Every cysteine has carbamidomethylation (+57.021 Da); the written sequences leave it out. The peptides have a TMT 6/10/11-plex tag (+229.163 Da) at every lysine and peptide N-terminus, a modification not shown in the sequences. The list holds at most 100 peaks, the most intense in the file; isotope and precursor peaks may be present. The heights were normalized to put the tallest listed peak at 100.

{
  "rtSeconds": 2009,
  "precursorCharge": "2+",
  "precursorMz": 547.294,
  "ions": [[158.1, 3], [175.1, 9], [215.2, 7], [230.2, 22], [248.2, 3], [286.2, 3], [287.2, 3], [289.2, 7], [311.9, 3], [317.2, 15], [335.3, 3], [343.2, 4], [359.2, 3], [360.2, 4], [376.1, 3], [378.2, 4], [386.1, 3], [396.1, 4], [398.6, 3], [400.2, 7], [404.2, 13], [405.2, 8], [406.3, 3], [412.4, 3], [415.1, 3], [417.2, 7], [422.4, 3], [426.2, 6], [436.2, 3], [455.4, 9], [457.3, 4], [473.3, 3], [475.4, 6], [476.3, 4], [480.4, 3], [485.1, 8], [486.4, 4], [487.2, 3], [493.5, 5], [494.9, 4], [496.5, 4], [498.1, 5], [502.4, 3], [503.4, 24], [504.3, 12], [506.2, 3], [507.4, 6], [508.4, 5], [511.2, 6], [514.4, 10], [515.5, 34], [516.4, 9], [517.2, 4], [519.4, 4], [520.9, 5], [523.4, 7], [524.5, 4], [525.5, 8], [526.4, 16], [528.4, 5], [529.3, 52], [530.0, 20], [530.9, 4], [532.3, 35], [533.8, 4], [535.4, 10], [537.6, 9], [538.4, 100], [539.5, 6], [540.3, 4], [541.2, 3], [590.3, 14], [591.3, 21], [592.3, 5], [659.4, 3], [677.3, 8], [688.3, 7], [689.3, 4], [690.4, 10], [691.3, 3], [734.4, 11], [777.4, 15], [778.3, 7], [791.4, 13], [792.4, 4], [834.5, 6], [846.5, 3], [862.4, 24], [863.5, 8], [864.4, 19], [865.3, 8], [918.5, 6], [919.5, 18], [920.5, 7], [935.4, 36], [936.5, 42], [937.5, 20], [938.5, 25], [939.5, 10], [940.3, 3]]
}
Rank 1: SSVSSGGAGR (prob. 0.99)
Modified residues: only the fixed ones
Intensity explained: 39%
Backbone bonds with an ion: 9 of 9
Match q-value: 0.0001
Protein: Kinetochore protein NDC80 homolog (NDC80, O14777)
Position in protein: 4-13
Observed mass: 1092.573 Da
Peak labels:
y1-NH3 158.1
y1 175.1
y2-NH3 215.2
a1 289.2
b1 317.2
y4-NH3 343.2
y4 360.2
y5-NH3 400.2
b2 404.2
y5 417.2
a3 475.4
b3 503.4
parent-H2O²⁺ 538.4
b4 590.3
y7 591.3
y7+i 592.3
b5-H2O 659.4
b5 677.3
y8 690.4
y8+i 691.3
b6 734.4
y9 777.4
y9+i 778.3
b7 791.4
b7+i 792.4
a8 834.5
b8 862.4
b8+i 863.5
b9 919.5
b9+i 920.5

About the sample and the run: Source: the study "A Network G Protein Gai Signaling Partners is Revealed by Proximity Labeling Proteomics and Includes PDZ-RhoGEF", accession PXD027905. The origin of the sample is Homo sapiens. The proteins were cleaved with trypsin. Instrument: Orbitrap Fusion, CID. Expect fragment mass errors of up to 0.5 m/z.